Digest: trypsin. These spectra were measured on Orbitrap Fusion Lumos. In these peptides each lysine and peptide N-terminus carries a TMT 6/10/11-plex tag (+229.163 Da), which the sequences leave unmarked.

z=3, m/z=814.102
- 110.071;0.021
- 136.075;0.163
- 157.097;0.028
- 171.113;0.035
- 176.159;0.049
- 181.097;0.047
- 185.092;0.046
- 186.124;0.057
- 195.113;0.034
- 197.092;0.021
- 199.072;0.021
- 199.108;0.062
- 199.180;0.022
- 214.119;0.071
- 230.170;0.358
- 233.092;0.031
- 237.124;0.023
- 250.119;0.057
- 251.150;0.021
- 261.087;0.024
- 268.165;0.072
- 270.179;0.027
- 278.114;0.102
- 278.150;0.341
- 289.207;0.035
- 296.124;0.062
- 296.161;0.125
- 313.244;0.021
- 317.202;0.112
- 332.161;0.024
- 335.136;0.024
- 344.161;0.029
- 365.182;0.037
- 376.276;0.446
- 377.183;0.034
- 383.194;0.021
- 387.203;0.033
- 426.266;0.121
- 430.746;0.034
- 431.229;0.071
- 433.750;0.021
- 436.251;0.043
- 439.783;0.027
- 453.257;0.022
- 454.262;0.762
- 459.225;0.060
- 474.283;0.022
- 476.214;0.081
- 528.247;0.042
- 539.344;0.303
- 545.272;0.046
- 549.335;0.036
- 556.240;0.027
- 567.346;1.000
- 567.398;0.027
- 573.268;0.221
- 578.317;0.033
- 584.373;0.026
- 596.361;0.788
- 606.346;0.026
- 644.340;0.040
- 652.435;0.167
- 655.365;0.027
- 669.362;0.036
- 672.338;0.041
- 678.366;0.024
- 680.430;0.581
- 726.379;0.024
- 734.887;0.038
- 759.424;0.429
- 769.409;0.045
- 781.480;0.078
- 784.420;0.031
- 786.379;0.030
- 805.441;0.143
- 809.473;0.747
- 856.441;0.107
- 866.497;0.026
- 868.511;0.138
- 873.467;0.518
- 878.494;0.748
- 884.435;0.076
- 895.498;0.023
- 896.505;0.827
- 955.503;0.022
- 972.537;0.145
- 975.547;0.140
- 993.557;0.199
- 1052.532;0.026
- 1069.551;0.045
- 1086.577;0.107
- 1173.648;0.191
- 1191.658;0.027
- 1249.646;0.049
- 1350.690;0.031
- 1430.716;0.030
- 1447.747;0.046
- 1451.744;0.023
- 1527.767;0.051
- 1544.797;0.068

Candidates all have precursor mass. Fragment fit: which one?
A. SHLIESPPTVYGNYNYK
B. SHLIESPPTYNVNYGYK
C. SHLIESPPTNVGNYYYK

(B)
The number of matched b and y ions is 14 for A, 21 for B and 14 for C.

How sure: near certain, 99%
Ion assignments: immonium H 110.071 | immonium Y 136.075 | internal-SP-CO 157.097 | internal-PT-CO 171.113 | internal-PT-H2O 181.097 | internal-SP 185.092 | internal-NV-CO 186.124 | internal-PP 195.113 | internal-PT 199.108 | internal-NV 214.119 | intact tag 230.170 | internal-YN-CO 250.119 | internal-HL 251.150 | internal-YN 278.114 | internal-PPT-H2O 278.150 | a1+ 289.207 | internal-PPT 296.161 | b1+ 317.202 | internal-NYG 335.136 | y1+ 376.276 | internal-YNV 377.183 | internal-SPPT 383.194 | a2+ 426.266 | b2-H2O+ 436.251 | b2+ 454.262 | internal-PPTY 459.225 | internal-PTYN 476.214 | y2+ 539.344 | b3-H2O+ 549.335 | b3+ 567.346 | internal-PPTYN 573.268 | y3+ 596.361 | a4+ 652.435 | internal-PPTYNV 672.338 | b4+ 680.430 | b11-NH3++ 726.379 | b11++ 734.887 | y4+ 759.424 | a5+ 781.480 | b12++ 784.420 | b5+ 809.473 | y5-NH3+ 856.441 | a6+ 868.511 | y5+ 873.467 | b6-H2O+ 878.494 | b6+ 896.505 | y6-NH3+ 955.503 | y6+ 972.537 | b7-H2O+ 975.547 | b7+ 993.557 | y7-NH3+ 1069.551 | y7+ 1086.577 | b9-H2O+ 1173.648 | b9+ 1191.658 | y8+ 1249.646 | y9+ 1350.690 | y10-NH3+ 1430.716 | y10+ 1447.747 | b11-NH3+ 1451.744 | y11-NH3+ 1527.767 | y11+ 1544.797